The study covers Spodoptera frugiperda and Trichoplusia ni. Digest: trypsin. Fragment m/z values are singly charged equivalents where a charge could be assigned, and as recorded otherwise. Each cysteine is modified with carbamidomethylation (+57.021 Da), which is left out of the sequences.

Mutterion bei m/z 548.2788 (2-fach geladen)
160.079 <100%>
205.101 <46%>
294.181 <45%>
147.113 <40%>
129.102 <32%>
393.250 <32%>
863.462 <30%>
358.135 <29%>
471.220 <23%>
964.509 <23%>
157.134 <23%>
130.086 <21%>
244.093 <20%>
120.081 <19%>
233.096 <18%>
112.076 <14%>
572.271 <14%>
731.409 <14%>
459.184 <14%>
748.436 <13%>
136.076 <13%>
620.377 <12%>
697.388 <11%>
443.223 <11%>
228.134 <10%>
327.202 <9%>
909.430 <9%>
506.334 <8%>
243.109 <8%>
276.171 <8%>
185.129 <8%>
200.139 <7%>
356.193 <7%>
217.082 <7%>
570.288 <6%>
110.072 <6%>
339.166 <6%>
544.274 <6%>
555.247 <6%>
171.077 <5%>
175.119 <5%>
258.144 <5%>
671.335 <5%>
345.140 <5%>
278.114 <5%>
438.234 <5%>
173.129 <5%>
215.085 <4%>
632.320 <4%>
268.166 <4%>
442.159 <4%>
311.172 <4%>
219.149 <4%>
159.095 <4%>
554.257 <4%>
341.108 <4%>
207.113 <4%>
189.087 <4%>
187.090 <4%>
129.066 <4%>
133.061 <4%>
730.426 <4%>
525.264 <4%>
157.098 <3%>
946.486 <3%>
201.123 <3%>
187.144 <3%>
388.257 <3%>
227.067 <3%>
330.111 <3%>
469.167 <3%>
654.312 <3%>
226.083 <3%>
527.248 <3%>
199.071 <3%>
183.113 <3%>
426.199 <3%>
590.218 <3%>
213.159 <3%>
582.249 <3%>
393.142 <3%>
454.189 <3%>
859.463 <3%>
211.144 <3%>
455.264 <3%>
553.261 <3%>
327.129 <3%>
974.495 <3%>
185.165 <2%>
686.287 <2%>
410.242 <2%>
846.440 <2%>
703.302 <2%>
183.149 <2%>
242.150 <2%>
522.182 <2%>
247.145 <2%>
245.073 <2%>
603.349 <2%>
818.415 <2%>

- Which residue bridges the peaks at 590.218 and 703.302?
  Subtraction gives 113.084, which matches the residue mass of leucine or isoleucine (L/I) (113.084).

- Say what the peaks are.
  * 120.081 = imm(F)
* 129.102 = y1-H2O
* 130.086 = y1-NH3
* 147.113 = y1
* 205.101 = a2
* 215.085 = b2-H2O
* 233.096 = b2
* 276.171 = y2-H2O
* 294.181 = y2
* 327.129 = int(TDQ-H2O)
* 327.202 = int(NIV)
* 330.111 = b3-H2O
* 345.140 = int(TDQ)
* 356.193 = int(QNI)
* 358.135 = int(DQN)
* 393.250 = y3
* 455.264 = int(QNIV)
* 459.184 = int(TDQN)
* 471.220 = int(DQNI)
* 506.334 = y4
* 590.218 = b5
* 603.349 = y5-NH3
* 620.377 = y5
* 686.287 = b6-NH3
* 703.302 = b6
* 731.409 = y6-NH3
* 748.436 = y6
* 846.440 = y7-NH3
* 863.462 = y7
* 964.509 = y8

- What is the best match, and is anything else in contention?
  1. MTDQNIVFK, 0.99

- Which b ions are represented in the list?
  b2, b5 and b6.

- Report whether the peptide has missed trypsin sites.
  Zero missed sites.

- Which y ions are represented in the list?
  y1, y2, y3, y4, y5, y6, y7 and y8.